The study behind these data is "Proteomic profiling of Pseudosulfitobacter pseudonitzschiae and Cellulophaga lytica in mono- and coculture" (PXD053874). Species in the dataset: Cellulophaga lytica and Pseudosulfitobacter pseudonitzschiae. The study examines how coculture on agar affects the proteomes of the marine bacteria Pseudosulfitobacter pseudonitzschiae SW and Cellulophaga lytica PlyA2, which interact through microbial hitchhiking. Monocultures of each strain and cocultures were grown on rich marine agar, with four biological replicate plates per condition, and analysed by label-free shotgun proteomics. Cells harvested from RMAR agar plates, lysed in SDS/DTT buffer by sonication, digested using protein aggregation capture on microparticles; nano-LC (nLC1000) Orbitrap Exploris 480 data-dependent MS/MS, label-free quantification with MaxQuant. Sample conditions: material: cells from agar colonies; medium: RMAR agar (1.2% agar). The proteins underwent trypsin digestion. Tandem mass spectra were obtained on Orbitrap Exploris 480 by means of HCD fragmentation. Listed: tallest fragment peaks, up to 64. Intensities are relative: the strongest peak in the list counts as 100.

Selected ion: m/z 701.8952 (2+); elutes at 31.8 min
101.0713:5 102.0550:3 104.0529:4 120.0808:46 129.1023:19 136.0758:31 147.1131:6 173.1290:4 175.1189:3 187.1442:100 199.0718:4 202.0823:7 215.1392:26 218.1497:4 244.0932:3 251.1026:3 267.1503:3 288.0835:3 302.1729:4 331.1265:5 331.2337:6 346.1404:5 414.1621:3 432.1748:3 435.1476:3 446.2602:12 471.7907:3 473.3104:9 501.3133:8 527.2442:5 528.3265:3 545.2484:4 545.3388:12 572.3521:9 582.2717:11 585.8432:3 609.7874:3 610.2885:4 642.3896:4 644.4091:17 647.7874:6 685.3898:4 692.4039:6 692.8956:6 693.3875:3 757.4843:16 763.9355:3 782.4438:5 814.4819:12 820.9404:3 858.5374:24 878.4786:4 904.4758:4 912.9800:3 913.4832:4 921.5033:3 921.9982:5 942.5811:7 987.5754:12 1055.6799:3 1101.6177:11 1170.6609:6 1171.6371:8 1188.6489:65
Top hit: TISNETLVVDLAK
Match confidence: 99%
Modified residues: none; Precursor mass error: +3.1 ppm; Explained intensity: 60%
Assignments: immonium E 102.0550; y1-H2O 129.1023; y1 147.1131; a2 187.1442; internal-SN 202.0823; b2 215.1392; y2 218.1497; internal-NE 244.0932; b3 302.1729; internal-SNE 331.1265; y3 331.2337; internal-SNET 432.1748; y4 446.2602; b5-H2O 527.2442; b5 545.2484; y5 545.3388; y6 644.4091; precursor-H2O++ 692.8956; precursor-NH3++ 693.3875; y7 757.4843; y8 858.5374; y9 987.5754; y10 1101.6177; y11-NH3 1171.6371; y11 1188.6489